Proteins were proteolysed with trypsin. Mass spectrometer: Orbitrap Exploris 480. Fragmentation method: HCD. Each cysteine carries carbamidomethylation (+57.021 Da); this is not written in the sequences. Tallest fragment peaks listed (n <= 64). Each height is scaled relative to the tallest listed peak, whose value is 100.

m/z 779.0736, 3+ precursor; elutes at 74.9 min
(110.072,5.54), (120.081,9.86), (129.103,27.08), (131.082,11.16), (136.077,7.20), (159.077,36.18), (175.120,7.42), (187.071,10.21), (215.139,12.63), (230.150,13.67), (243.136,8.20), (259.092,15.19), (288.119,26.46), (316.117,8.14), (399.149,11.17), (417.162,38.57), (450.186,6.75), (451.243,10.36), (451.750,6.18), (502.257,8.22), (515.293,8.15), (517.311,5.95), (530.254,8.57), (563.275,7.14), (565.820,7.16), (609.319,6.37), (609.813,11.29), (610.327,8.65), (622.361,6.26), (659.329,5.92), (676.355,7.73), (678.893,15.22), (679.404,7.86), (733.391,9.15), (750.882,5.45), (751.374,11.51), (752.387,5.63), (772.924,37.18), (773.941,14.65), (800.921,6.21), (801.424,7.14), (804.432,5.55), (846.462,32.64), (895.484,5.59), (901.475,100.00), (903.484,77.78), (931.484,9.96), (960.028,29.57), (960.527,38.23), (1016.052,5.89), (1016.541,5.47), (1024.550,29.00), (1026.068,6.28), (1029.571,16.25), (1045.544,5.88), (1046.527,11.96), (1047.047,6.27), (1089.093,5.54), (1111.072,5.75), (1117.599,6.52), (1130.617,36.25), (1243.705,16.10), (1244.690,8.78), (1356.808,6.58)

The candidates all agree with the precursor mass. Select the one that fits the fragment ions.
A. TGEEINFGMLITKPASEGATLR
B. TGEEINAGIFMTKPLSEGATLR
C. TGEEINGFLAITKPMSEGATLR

A - TGEEINFGMLITKPASEGATLR.

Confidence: 0.99
Peak labels: y9 901.475 | y17^2 903.484 | b4 417.162 | y18^2 isotope 960.527 | y15^2 772.924 | y11 1130.617 | b2 159.077 | y16^2 846.462 | y18^2 960.028 | y19^2 1024.550 | b3 288.119 | y10 1029.571 | y12 1243.705 | y13^2 678.893 | EE internal 259.092 | TK internal 230.150 | IT internal 215.139 | b4-H2O 399.149 | a2 131.082 | y9^2 451.243 | GE internal 187.071 | F immonium 120.081 | y7 733.391 | b5 530.254 | EI internal 243.136 | y10^2 515.293 | GEE internal 316.117 | y1 175.120 | y11^2 565.820 | y13 1356.808 | y21^2 1117.599 | y12^2 622.361 | y5 517.311 | y19-NH3^2 1016.052 | y8 804.432